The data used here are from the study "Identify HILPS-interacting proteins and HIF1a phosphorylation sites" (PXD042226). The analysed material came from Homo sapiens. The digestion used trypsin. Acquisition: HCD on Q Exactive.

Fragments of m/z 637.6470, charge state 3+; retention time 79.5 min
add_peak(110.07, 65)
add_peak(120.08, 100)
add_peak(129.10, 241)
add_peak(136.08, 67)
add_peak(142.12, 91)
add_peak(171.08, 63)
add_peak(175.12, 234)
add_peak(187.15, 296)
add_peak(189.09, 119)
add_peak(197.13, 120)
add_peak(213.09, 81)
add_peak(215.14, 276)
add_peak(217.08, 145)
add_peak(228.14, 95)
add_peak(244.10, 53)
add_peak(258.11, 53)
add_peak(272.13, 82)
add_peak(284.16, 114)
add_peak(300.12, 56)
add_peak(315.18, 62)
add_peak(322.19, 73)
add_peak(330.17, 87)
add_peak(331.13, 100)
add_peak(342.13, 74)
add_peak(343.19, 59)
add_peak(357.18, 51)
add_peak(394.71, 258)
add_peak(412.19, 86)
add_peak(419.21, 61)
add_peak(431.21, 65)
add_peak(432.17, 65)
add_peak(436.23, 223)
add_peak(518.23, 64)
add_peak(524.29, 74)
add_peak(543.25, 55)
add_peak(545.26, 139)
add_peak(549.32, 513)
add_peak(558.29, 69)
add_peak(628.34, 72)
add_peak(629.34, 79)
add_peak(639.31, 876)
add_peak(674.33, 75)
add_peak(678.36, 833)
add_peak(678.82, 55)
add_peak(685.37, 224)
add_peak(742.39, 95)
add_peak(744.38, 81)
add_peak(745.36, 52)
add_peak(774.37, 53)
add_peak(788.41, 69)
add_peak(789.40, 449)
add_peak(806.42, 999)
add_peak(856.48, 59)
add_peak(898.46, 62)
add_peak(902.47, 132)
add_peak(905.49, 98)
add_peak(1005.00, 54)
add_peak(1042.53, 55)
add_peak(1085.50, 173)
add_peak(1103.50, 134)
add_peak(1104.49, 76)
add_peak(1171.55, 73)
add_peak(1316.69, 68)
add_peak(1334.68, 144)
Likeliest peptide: DEGFKPSSGTVQELNFR
How sure: 99%
Formula: C83H127N23O29
Theoretical neutral mass: 1909.9170 Da
Share of listed intensity explained: 48%
Observed mass: 1909.919 Da
Termini: one end was not made by the enzyme
Order not fixed by the main ion series: E2-K5, S7-T10
Peak assignments: 120.08 (imm. F) | 175.12 (y_1) | 217.08 (a_2) | 228.14 (int. VQ) | 258.11 (int. QE) | 272.13 (int. PSS) | 322.19 (y_2) | 357.18 (int. VQE) | 394.71 (y_6-18^2) | 419.21 (y_3-17) | 436.23 (y_3) | 549.32 (y_4) | 674.33 (b_6) | 678.36 (y_5) | 788.41 (y_6-18) | 789.40 (y_6-17) | 806.42 (y_6) | 898.46 (y_16^2) | 905.49 (y_7) | 1334.68 (y_12)